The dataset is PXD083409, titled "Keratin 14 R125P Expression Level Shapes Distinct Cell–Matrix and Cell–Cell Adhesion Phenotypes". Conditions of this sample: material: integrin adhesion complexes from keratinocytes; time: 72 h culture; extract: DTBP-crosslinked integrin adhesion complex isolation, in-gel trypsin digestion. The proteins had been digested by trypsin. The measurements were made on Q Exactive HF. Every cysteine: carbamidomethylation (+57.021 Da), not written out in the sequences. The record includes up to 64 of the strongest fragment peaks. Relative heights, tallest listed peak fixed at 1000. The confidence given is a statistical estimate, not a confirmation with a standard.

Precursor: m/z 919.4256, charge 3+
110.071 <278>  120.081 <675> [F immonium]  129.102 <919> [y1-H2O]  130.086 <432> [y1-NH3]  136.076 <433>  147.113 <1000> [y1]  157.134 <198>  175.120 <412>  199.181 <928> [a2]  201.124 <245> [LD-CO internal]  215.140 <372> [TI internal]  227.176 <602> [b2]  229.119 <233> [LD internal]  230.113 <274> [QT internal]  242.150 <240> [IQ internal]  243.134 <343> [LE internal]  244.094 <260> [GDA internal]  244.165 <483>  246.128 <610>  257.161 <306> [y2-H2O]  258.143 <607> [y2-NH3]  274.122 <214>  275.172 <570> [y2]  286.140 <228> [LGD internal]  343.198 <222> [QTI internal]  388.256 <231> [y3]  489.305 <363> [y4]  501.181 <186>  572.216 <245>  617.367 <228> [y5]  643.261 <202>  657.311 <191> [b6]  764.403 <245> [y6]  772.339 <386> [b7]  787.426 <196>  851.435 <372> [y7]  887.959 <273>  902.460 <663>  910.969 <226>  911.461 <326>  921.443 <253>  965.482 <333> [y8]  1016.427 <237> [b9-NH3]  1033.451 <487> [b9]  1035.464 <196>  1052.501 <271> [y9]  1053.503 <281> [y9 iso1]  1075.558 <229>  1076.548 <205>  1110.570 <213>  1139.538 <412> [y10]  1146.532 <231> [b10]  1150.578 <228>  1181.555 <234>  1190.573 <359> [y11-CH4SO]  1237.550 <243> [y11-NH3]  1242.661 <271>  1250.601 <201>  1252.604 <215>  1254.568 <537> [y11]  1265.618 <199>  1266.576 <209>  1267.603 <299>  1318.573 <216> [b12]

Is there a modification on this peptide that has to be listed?
Yes, record oxidation on M20.

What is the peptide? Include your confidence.
- LLEDGEDFNLGDALDSSNSM(ox)QTIQK - 99%

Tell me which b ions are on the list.
b2, b6, b7, b9, b10 and b12.

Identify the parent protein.
Keratin, type I cytoskeletal 18 (KRT18, P05783), residues 383 to 407.

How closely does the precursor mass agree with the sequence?
We calculate m/z 919.4238, so the error is +2.0 ppm.